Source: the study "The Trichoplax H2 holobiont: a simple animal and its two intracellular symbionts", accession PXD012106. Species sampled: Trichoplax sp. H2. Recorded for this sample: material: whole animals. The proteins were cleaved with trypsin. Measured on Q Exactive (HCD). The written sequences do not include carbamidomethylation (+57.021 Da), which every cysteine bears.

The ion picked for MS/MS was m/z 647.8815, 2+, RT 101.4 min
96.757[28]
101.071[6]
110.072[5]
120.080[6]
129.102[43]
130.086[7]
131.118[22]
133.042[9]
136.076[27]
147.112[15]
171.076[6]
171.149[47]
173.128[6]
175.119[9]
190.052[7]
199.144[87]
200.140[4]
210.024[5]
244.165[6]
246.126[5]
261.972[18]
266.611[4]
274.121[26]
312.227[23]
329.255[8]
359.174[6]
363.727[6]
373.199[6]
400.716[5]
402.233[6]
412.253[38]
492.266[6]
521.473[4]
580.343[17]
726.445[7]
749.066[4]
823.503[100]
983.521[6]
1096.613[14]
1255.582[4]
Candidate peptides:
#1 VVLCPPAVSKPK 99%
Modifications: only the fixed ones | Calculated mass: 1293.7479 Da | Precursor error: +0.4 ppm | Share of listed intensity explained: 70% | Bond coverage: 6 of 11 | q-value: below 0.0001 | Neutral mass: 1293.748 Da
What each peak is:
96.757[28] [none]
101.071[6] [none]
110.072[5] [none]
120.080[6] [none]
129.102[43] [y1-18]
130.086[7] [y1-17]
131.118[22] [none]
133.042[9] [Imm-C(cam)]
136.076[27] [none]
147.112[15] [y1]
171.076[6] [none]
171.149[47] [a2]
173.128[6] [none]
175.119[9] [none]
190.052[7] [none]
199.144[87] [b2]
200.140[4] [none]
210.024[5] [none]
244.165[6] [y2]
246.126[5] [internal LC-28]
261.972[18] [none]
266.611[4] [none]
274.121[26] [internal LC]
312.227[23] [b3]
329.255[8] [none]
359.174[6] [none]
363.727[6] [y7^2]
373.199[6] [none]
400.716[5] [none]
402.233[6] [none]
412.253[38] [y8^2]
492.266[6] [y9^2]
521.473[4] [none]
580.343[17] [internal PPAVSK]
726.445[7] [y7]
749.066[4] [none]
823.503[100] [y8]
983.521[6] [y9]
1096.613[14] [y10]
1255.582[4] [none]